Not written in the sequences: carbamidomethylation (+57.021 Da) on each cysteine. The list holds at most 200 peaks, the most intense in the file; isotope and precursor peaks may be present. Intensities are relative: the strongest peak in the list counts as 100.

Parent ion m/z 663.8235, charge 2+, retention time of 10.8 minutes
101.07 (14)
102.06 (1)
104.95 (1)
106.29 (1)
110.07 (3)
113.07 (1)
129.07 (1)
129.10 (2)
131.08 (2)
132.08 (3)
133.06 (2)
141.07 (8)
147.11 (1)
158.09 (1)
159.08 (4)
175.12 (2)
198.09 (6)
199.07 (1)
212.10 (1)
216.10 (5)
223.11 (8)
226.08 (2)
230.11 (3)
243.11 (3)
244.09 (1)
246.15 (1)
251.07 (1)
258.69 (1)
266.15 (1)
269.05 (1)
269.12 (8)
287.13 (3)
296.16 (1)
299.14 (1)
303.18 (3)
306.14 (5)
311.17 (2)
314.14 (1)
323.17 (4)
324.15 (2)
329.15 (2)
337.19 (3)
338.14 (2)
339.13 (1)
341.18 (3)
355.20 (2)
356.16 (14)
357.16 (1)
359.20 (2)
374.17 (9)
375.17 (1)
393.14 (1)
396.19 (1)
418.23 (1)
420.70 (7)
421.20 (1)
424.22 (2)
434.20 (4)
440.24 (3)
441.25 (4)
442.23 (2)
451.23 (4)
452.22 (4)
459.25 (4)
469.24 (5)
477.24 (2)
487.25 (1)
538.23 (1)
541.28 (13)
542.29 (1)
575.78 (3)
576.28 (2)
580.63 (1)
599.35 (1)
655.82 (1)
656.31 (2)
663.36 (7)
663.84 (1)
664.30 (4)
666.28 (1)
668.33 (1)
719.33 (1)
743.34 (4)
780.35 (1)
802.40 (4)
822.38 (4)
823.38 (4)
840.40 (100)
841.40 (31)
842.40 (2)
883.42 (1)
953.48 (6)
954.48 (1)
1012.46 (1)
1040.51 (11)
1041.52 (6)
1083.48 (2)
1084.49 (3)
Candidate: GTQSLPSDTHGAR [firm]
Formula: C53H87N19O21
Mass error: +0.0 ppm
Share of listed intensity explained: 73%
Backbone bonds with an ion: 11 of 12
Species: Myxococcus xanthus
Stretches of unproven order: G1-T2
Explained peaks: 101.07 imm Q; 110.07 imm H; 129.07 internal GA; 131.08 a2; 141.07 b2-H2O; 158.09 y1-NH3; 159.08 b2; 175.12 y1; 198.09 internal QS-H2O; 212.10 internal TQ-H2O; 216.10 internal QS; 230.11 internal TQ; 246.15 y2; 269.12 b3-H2O; 287.13 b3; 303.18 y3; 356.16 b4-H2O; 357.16 b4-H2O isotope; 374.17 b4; 375.17 b4 isotope; 420.70 y8 2+; 421.20 y8 2+ isotope; 440.24 y4; 459.25 a5; 469.24 b5-H2O; 477.24 y9 2+; 487.25 b5; 541.28 y5; 542.29 y5 isotope; 575.78 y11-H2O 2+; 576.28 y11-H2O 2+ isotope; 656.31 y6; 743.34 y7; 822.38 y8-H2O; 823.38 y8-H2O isotope; 840.40 y8; 841.40 y8 isotope; 842.40 y8 2nd isotope; 953.48 y9; 954.48 y9 isotope; 1040.51 y10; 1041.52 y10 isotope
Probable co-eluting peptide: NQAESQSYAAEK (2+), giving 147.11 y1; 243.11 b2; 314.14 b3; 418.23 y4; 668.33 y6; 883.42 y8; 1012.46 y9

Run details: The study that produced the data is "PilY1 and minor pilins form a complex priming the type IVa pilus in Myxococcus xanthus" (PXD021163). Organism(s): Myxococcus xanthus DK 1622. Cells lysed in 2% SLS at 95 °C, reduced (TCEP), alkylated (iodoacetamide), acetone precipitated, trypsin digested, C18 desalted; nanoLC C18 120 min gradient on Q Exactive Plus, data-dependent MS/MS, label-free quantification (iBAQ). Digested with trypsin.